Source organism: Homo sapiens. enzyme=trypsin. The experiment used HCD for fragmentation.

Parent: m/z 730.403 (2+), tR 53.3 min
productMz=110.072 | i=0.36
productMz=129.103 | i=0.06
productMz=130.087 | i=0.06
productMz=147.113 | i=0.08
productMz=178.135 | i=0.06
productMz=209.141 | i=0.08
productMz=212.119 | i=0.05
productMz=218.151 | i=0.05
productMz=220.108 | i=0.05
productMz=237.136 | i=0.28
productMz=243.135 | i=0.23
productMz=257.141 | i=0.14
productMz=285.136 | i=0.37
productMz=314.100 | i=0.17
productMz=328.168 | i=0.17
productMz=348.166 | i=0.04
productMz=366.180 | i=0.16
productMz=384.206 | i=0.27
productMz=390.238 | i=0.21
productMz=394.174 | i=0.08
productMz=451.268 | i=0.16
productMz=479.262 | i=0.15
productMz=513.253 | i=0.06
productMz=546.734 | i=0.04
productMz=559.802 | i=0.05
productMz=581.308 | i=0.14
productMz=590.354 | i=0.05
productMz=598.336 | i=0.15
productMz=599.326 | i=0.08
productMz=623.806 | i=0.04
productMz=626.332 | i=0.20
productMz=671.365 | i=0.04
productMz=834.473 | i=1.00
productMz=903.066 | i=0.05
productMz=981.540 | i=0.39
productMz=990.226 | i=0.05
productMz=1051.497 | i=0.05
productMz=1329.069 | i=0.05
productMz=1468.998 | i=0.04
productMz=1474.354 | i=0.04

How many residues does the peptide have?
Number of residues: 13.

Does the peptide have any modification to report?
No, none to report.

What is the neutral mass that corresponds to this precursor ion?
Using (m/z − 1.00728) × 2, the mass is 1458.791 Da.

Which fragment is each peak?
m/z 147.113: y1 +K
m/z 218.151: y2 +A
m/z 390.238: y4 +TA
m/z 590.354: y6 +TV
m/z 834.473: y8 +PF
m/z 981.540: y9 +F
m/z 559.802: y10²⁺ +H
m/z 243.135: b2 +IE
m/z 479.262: b4 +VH
m/z 626.332: b5 +F
m/z 129.103: y1-H2O
m/z 130.087: y1-NH3
m/z 451.268: a4
m/z 598.336: a5
m/z 209.141: internal VH-CO
m/z 237.136: internal VH
m/z 257.141: internal HF-CO
m/z 285.136: internal HF
m/z 348.166: internal EVH-H2O
m/z 366.180: internal EVH
m/z 384.206: internal VHF
m/z 110.072: immonium H

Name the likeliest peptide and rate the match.
IEVHFPFTVTAAK
Chance of being right: 99%
Competing matches: none close

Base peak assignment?
The peak at m/z 834.473 belongs to y8, i.e. the last 8 residues (PFTVTAAK), charge 1+.

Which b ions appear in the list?
b2, b4 and b5.